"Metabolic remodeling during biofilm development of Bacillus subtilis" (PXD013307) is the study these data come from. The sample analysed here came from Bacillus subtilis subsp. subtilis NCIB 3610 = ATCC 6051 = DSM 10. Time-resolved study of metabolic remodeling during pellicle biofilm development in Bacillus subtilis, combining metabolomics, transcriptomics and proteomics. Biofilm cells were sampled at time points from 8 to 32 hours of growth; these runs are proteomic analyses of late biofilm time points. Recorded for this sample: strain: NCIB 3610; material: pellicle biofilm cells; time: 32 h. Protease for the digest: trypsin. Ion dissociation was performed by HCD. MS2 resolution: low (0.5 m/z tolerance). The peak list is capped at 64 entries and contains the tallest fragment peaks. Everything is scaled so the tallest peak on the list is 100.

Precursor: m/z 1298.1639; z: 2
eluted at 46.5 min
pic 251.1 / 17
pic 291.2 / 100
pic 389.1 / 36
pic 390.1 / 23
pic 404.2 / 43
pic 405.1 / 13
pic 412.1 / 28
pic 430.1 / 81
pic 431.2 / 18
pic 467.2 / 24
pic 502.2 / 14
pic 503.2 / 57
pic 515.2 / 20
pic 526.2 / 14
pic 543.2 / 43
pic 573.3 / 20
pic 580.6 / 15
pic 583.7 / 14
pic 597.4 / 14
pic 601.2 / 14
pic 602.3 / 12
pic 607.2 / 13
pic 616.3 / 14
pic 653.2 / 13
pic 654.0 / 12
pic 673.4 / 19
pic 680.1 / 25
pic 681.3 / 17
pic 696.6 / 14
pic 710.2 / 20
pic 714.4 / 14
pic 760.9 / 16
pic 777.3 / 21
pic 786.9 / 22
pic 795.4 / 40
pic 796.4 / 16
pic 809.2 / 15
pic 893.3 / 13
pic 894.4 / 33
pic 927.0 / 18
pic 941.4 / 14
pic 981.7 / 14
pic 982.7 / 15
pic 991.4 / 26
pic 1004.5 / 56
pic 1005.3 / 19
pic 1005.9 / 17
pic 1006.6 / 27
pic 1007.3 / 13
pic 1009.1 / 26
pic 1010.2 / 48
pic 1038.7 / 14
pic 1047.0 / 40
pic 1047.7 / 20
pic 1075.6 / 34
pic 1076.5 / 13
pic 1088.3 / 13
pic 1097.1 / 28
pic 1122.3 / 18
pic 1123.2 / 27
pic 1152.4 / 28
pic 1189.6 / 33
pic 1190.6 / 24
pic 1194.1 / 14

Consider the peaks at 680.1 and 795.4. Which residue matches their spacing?
Subtraction gives 115.3, which matches the residue mass of aspartate (D) (115.0).

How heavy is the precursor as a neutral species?
The calculation (m/z − 1.00728) × 2 returns 2594.313 Da.

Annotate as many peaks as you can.
291.2,y3 +SGK
404.2,y4 +I
503.2,y5 +V
616.3,y6 +I
1004.5,y9 +PYQ
1075.6,y10 +A
1189.6,y11 +N
430.1,b3 +EYH
543.2,b4 +L
680.1,b5 +H
795.4,b6 +D
894.4,b7 +V
1122.3,b9 +DI
1047.0,b18^2
412.1,b3-H2O
777.3,b6-H2O
991.4,b8-H2O
515.2,a4
405.1,y4 M+1
431.2,b3 M+1
796.4,b6 M+1
1076.5,y10 M+1
1190.6,y11 M+1

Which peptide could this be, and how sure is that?
EYHLHDVDIANVNAPYQIVISGK (prob. 99%)

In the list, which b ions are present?
b3, b4, b5, b6, b7, b9 and b18.

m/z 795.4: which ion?
The peak at m/z 795.4 is b6: the first 6 residues (EYHLHD), charge 1+.